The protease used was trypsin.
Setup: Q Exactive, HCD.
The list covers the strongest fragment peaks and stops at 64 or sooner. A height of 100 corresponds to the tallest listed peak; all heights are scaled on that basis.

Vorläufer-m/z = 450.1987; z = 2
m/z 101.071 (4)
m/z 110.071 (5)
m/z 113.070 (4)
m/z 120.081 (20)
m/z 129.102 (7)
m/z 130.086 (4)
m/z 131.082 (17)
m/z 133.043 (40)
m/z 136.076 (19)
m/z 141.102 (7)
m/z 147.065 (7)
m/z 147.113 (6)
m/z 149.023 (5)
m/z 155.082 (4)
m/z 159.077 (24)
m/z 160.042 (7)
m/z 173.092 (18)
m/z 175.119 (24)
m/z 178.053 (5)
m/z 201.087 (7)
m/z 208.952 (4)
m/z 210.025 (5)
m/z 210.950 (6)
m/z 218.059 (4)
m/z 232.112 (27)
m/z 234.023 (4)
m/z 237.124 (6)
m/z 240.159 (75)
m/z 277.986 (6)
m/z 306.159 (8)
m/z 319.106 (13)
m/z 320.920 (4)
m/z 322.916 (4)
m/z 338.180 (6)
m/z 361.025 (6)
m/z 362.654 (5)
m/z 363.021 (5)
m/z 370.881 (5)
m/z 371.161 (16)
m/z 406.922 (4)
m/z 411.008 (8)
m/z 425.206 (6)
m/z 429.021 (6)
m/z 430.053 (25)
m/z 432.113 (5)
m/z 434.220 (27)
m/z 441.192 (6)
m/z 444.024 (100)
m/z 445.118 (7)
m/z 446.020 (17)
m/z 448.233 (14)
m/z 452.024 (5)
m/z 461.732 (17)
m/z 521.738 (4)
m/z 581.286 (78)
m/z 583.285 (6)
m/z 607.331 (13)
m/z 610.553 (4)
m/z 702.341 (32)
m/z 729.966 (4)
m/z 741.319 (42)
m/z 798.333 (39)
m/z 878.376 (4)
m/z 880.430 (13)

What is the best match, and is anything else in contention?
{"TGC(cam)FQMR": 0.99}

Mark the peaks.
175.119 y1, 306.159 y2, 434.220 y3, 581.286 y4, 741.319 y5, 371.161 y5^2, 798.333 y6, 159.077 b2, 319.106 b3, 362.654 y5-17^2, 131.082 a2, 441.192 precursor-18^2, 101.071 Imm-Q, 120.081 Imm-F, 133.043 Imm-C(cam)

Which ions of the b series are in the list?
b2 and b3.

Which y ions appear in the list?
y1, y2, y3, y4, y5 and y6.

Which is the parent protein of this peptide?
Sodium-dependent phosphate transport protein 2B (SLC34A2, O95436), residues 611 to 617.

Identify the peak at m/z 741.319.
That peak, m/z 741.319, is y5: the last 5 residues (CFQMR), charge 1+.